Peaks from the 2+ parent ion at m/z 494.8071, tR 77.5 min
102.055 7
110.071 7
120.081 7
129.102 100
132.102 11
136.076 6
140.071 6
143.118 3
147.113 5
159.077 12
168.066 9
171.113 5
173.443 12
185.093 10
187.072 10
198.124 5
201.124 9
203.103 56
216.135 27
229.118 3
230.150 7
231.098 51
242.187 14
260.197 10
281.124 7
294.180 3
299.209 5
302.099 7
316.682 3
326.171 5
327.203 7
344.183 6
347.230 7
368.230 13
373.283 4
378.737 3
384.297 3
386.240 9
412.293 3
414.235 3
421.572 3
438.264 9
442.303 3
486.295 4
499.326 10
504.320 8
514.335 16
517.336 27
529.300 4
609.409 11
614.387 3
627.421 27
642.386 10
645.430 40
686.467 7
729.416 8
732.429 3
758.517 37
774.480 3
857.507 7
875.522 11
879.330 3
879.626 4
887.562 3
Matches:
  TELKGLSKI - 99%
Modified residues: none; Molecular formula: C44H81N11O14; Calculated monoisotopic mass: 987.5964 Da; Precursor error: +3.2 ppm; Intensity explained: 56%; Bonds covered: 8 of 8; From protein: Sarcoplasmic/endoplasmic reticulum calcium ATPase 2 (ATP2A2, P16615); Measured neutral mass: 987.600 Da
Explained peaks: 203.103 a2, 231.098 b2, 645.430 y6, 758.517 y7, 627.421 y6-H2O, 216.135 int(SK), 517.336 y5, 242.187 y2-H2O, 132.102 y1, 642.386 b6, 260.197 y2, 499.326 y5-H2O, 386.240 int(KGLS), 201.124 int(LS), 729.416 b7, 857.507 b8, 347.230 y3, 102.055 imm E, 344.183 b3, 299.209 int(LKG), 171.113 int(GL), 198.124 int(SK-H2O), 326.171 b3-H2O, 529.300 b5, 486.295 precursor-NH3++, 887.562 y8, 442.303 y4-H2O, 412.293 int(LKGL), 143.118 int(GL-CO), 614.387 a6

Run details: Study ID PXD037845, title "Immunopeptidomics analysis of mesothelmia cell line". The sample was obtained from Homo sapiens. Sample preparation did not include digestion with a protease. Spectra from Orbitrap Fusion.